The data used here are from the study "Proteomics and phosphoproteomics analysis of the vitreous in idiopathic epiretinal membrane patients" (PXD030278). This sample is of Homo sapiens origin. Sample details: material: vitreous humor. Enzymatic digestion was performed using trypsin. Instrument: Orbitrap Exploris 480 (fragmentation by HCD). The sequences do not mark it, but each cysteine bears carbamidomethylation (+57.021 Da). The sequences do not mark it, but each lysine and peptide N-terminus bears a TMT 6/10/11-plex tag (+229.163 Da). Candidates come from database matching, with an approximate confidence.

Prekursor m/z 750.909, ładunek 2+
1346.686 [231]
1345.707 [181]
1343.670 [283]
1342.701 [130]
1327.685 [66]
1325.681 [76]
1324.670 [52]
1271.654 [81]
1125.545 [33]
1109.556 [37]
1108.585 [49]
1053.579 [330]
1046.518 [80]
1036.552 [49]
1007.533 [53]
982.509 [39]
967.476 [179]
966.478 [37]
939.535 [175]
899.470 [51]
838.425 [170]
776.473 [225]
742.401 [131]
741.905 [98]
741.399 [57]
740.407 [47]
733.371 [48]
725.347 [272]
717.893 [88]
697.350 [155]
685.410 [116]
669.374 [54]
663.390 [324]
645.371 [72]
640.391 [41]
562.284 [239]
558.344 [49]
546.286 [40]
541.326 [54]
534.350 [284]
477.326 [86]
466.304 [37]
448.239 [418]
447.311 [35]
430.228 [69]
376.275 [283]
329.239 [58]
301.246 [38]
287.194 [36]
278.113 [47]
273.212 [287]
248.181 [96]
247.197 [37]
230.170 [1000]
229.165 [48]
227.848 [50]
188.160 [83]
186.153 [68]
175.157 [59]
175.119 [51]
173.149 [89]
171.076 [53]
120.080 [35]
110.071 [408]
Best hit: W[Dioxidation]NYIEGTK (prob. 90%)
Modified residues: dioxidation on W1
Intensity explained: 55%
Bond coverage: 7 of 7
Protein: Beta-Ala-His dipeptidase (CNDP1, Q96KN2)
Protein positions: 487-494
Stretches of unproven order: none
Explained peaks: tag ion = 230.170, int NY = 278.113, y(1) = 376.275, b(1) = 448.239, y(2) = 477.326, y(3) = 534.350, b(2) = 562.284, y(4)-18 = 645.371, y(4) = 663.390, a(3) = 697.350, b(3) = 725.347, precursor-18^2 = 741.905, precursor-17^2 = 742.401, y(5) = 776.473, b(4) = 838.425, y(6) = 939.535, b(5) = 967.476, y(7)-17 = 1036.552, y(7) = 1053.579, b(7) = 1125.545